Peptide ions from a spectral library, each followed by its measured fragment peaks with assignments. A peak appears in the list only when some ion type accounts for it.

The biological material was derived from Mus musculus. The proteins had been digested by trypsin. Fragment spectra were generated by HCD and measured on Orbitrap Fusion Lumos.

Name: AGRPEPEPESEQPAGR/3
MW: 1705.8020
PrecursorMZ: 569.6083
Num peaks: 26
169.097 7 internal-PA
175.119 19 y1
199.071 7 internal-ES-H2O
199.108 17 internal-PE-CO
200.618 8 y4²⁺
217.082 14 internal-ES
227.103 29 internal-PE
304.661 15 b6²⁺
369.182 10 b7²⁺
400.231 60 y4
417.709 7 b8²⁺
476.727 11 y9-H2O²⁺
485.734 40 y9²⁺
511.262 39 b5
528.289 21 y5
541.255 10 y10-H2O²⁺
657.333 16 y6
709.366 17 a7
719.346 8 b7-H2O
737.357 100 b7
744.365 48 y7
873.411 11 y8
963.456 16 b9
970.458 37 y9
1050.485 7 b10
1179.531 8 b11
Confidence: near certain, 99%

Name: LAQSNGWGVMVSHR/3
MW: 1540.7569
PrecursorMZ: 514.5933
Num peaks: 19
157.134 48 a2
159.092 25 imm W
175.119 35 y1
185.129 33 b2
312.178 11 y2
315.163 14 y5²⁺
399.209 51 y3
498.278 53 y4
615.295 12 y11²⁺
629.318 95 y5
670.319 25 y12-H2O²⁺
670.817 25 y12-NH3²⁺
714.842 9 y13²⁺
715.345 10 y13²⁺ isotope
728.387 18 y6
785.409 100 y7
971.487 13 y8
1028.511 19 y9
1229.585 10 y11
Confidence: near certain, 99%